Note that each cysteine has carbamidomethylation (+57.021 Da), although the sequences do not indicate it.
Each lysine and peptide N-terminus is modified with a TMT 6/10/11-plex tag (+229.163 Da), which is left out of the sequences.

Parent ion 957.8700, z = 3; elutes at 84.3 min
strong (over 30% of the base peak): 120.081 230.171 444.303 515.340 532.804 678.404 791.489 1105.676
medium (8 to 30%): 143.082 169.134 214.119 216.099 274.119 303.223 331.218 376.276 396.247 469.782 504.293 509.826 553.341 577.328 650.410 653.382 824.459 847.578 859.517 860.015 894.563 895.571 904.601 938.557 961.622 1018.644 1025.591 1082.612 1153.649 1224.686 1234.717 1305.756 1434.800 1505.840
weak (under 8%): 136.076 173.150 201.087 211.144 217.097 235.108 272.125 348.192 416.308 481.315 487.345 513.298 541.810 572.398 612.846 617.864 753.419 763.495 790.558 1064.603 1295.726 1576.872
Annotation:
376.276: y1 +K
790.558: y3 +GK
847.578: y4 +G
904.601: y5 +G
961.622: y6 +G
481.315: y6^2+
1018.644: y7 +G
509.826: y7^2+
1105.676: y8 +S
553.341: y8^2+
1234.717: y9 +E
617.864: y9^2+
1305.756: y10 +A
653.382: y10^2+
1434.800: y11 +E
1505.840: y12 +A
753.419: y12^2+
1576.872: y13 +A
824.459: y14^2+ +A
331.218: b1 +T
444.303: b2 +L
515.340: b3 +A
678.404: b4 +Y
791.489: b5 +L
938.557: b6 +F
1025.591: b7 +S
1082.612: b8 +G
1153.649: b9 +A
1224.686: b10 +A
1295.726: b11 +A
1064.603: b8-H2O
303.223: a1
416.308: a2
487.345: a3
650.410: a4
763.495: a5
143.082: int AA
201.087: int AE
214.119: int AAA
216.099: int SGA
235.108: int AY
272.125: int AAE
348.192: int LAY
120.081: imm(F)
136.076: imm(Y)
230.171: whole tag
ID: TLAYLFSGAAAAAEAESGGGGGKK - 99%
Modified residues: only the fixed ones
Intensity explained: 78%
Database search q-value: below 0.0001
Species: Mus musculus
Precursor neutral mass: 2870.588 Da
Order taken from the database: G22-K23

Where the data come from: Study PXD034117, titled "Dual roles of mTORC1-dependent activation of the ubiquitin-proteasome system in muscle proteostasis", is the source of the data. Biological source: Mus musculus. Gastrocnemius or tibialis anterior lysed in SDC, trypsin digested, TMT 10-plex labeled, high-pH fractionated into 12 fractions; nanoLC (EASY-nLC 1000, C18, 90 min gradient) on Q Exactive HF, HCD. Sample conditions: material: skeletal muscle. For digestion, trypsin was used. Data were collected on Q Exactive HF.